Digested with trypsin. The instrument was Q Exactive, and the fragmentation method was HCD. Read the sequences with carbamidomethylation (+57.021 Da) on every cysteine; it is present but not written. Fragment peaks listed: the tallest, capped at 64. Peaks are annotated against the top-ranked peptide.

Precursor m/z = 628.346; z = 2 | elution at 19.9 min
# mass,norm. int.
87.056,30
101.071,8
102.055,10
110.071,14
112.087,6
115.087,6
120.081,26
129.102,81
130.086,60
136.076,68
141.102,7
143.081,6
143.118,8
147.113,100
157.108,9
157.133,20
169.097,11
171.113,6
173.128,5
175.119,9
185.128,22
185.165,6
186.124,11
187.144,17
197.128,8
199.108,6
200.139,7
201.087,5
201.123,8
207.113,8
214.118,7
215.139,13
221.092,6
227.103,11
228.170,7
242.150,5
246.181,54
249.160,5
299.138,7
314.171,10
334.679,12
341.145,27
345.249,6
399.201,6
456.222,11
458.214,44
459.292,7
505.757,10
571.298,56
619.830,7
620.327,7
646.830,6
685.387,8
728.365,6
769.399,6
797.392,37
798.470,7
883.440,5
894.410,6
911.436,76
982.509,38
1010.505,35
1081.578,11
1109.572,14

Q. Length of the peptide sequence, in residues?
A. 10 residues in total.

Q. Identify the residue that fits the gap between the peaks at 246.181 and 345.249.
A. The spacing of 99.068 matches valine (V), whose residue mass is 99.068.

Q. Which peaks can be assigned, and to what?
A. 147.113 y1, 246.181 y2, 345.249 y3, 459.292 y4, 685.387 y6, 798.470 y7, 458.214 b3, 571.298 b4, 334.679 b5^2, 797.392 b6, 399.201 b6^2, 911.436 b7, 456.222 b7^2, 1010.505 b8, 505.757 b8^2, 1109.572 b9, 129.102 y1-H2O, 130.086 y1-NH3, 228.170 y2-H2O, 894.410 b7-NH3, 769.399 a6, 883.440 a7, 982.509 a8, 1081.578 a9, 619.830 parent-NH3^2, 186.124 int NV-CO, 199.108 int PE-CO, 214.118 int NV, 227.103 int PE, 341.145 int PEN, 87.056 imm N, 102.055 imm E, 112.087 imm R-NH3, 620.327 parent-NH3^2 13C

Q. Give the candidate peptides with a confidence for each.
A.
* RWN[Deamidated]LPENVVK, probability 98%

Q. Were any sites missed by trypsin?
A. missed=1; after R1.

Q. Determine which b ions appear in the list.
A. b3, b4, b5, b6, b7, b8 and b9.